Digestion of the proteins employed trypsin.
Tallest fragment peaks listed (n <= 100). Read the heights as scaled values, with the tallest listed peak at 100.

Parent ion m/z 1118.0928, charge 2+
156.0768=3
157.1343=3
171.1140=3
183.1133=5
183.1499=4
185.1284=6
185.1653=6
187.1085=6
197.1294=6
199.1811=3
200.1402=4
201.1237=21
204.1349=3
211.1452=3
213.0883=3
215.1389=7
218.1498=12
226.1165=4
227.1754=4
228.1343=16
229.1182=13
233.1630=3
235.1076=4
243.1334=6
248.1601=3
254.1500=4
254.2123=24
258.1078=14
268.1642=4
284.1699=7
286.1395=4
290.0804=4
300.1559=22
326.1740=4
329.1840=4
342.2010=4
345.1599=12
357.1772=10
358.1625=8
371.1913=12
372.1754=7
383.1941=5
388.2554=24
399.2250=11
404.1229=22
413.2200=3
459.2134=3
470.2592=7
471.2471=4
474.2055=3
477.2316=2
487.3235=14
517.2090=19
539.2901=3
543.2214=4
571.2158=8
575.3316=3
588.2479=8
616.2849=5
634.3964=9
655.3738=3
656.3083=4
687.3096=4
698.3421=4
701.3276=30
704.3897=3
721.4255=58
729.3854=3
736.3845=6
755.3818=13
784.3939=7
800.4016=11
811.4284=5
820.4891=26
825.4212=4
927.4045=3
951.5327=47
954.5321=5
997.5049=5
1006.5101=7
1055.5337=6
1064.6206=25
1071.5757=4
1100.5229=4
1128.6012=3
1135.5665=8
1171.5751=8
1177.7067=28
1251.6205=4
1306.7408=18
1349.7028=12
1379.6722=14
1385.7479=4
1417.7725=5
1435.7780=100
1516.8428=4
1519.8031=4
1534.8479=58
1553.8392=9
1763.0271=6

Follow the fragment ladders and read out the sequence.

Precursor: m/z 1118.0928; charge: 2+; neutral mass: 2234.171 Da.

The y ions, taken from the C-terminus, build up from water plus a proton (19.018):
y2 218.1498: +199.1320 = possibly A + K
y4 388.2554: +170.1056 = possibly A + V, or G + L/I
y5 487.3235: +99.0681 = V
y6 634.3964: +147.0729 = F
y7 721.4255: +87.0291 = S
y8 820.4891: +99.0636 = V
y9 951.5327: +131.0436 = M
y10 1064.6206: +113.0879 = L/I
y11 1177.7067: +113.0861 = L/I
y12 1306.7408: +129.0341 = E
y13 1435.7780: +129.0372 = E
y14 1534.8479: +99.0699 = V
Step from the final y ion to the whole peptide (MH+): 700.33 = a gap of unknown composition

Starting from a proton (1.007), the b series reads from the N-terminus:
b2 185.1284: +184.1211 = possibly A + L/I
b3 345.1599: +160.0315 = C(+57.02)
b4 474.2055: +129.0456 = E
b5 588.2479: +114.0424 = N
b6 701.3276: +113.0797 = L/I
b7 800.4016: +99.0740 = V
b? 1171.5751: +371.1735 = a gap of unknown composition

Partial sequence: [184.1211 Da]C[Carbamidomethyl]ENLVEELLMVSFV[170.1056 Da][199.1320 Da]. Read L as L or I.

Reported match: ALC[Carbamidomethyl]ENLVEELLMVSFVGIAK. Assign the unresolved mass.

The gap of 184.1211 is AL, calculated 184.121.
The gap of 170.1056 is GI, calculated 170.106.
The gap of 199.1320 is AK, calculated 199.132.
The peptide's calculated mass is 2234.169 Da.

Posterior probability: 99%
Marked peaks: 157.13 (a2) | 171.11 (internal-GI) | 185.13 (b2) | 187.11 (internal-VS) | 199.18 (internal-LL-28) | 200.14 (y2-18) | 201.12 (y2-17) | 215.14 (internal-EL-28) | 218.15 (y2) | 227.18 (internal-LL) | 228.13 (internal-NL) | 229.12 (internal-VE) | 235.11 (internal-SF) | 243.13 (internal-EL) | 290.08 (internal-C[Carbamidomethyl]E) | 342.20 (internal-LVE) | 345.16 (b3) | 357.18 (internal-ENL) | 358.16 (internal-VEE) | 372.18 (internal-EEL) | 388.26 (y4) | 404.12 (internal-C[Carbamidomethyl]EN) | 471.25 (internal-LVEE) | 474.21 (b4) | 487.32 (y5) | 517.21 (internal-LC[Carbamidomethyl]EN) | 571.22 (b5-17) | 588.25 (b5) | 634.40 (y6) | 701.33 (b6) | 704.39 (y7-17) | 721.43 (y7) | 800.40 (b7) | 820.49 (y8) | 951.53 (y9) | 1064.62 (y10) | 1171.58 (b10) | 1177.71 (y11) | 1306.74 (y12) | 1417.77 (y13-18) | 1435.78 (y13) | 1516.84 (y14-18) | 1534.85 (y14)